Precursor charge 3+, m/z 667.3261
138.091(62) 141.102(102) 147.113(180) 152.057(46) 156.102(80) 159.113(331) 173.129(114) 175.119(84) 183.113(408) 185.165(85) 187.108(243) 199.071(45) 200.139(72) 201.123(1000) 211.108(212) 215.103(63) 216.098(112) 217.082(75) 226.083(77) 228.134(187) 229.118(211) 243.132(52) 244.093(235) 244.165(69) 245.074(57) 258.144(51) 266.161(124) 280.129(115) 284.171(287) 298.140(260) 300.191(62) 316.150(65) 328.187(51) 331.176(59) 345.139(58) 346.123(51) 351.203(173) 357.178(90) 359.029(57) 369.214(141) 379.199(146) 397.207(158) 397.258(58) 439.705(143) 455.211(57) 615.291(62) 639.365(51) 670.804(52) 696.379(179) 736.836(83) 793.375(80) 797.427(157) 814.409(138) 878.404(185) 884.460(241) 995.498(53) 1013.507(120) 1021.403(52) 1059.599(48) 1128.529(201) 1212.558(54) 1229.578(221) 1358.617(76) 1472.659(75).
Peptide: EVSVINETDESTGNQIHK (99%)
Cleavages seen: 14 of 17
Source protein: ATP synthase mitochondrial F1 complex assembly factor 2 (CELE_Y116A8C.27, Q9U2U3)
Protein's organism: Caenorhabditis elegans
Measured neutral mass: 1998.956 Da
Order not shown by the fragments: E1-V2, G13-Q15
Assigned peaks:
138.091(62) [unknown] 141.102(102) [unknown] 147.113(180) [y1] 152.057(46) [unknown] 156.102(80) [unknown] 159.113(331) [int VS-CO] 173.129(114) [unknown] 175.119(84) [unknown] 183.113(408) [unknown] 185.165(85) [unknown] 187.108(243) [int VS] 199.071(45) [int TD-H2O] 200.139(72) [int IN-CO] 201.123(1000) [a2] 211.108(212) [b2-H2O] 215.103(63) [unknown] 216.098(112) [int NE-CO] 217.082(75) [int TD] 226.083(77) [int NE-H2O] 228.134(187) [int IN] 229.118(211) [b2] 243.132(52) [unknown] 244.093(235) [int NE] 244.165(69) [unknown] 245.074(57) [unknown] 258.144(51) [unknown] 266.161(124) [y2-H2O] 280.129(115) [unknown] 284.171(287) [y2] 298.140(260) [b3-H2O] 300.191(62) [int SVI] 316.150(65) [b3] 328.187(51) [unknown] 331.176(59) [unknown] 345.139(58) [int NET] 346.123(51) [int ETD] 351.203(173) [unknown] 357.178(90) [int INE] 359.029(57) [unknown] 369.214(141) [unknown] 379.199(146) [unknown] 397.207(158) [b4-H2O] 397.258(58) [y3] 439.705(143) [unknown] 455.211(57) [unknown] 615.291(62) [y11²⁺] 639.365(51) [unknown] 670.804(52) [y12-H2O²⁺] 696.379(179) [y6] 736.836(83) [y13²⁺] 793.375(80) [y14²⁺] 797.427(157) [y7] 814.409(138) [unknown] 878.404(185) [unknown] 884.460(241) [y8] 995.498(53) [y9-H2O] 1013.507(120) [y9] 1021.403(52) [unknown] 1059.599(48) [unknown] 1128.529(201) [y10] 1212.558(54) [y11-NH3] 1229.578(221) [y11] 1358.617(76) [y12] 1472.659(75) [y13].

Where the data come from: The study's record names Caenorhabditis elegans and Homo sapiens. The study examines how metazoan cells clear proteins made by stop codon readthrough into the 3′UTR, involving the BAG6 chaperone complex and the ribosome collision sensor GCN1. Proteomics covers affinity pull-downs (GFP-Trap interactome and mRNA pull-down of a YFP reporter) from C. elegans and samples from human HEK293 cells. The digest was prepared with trypsin. Acquisition: HCD on Q Exactive HF.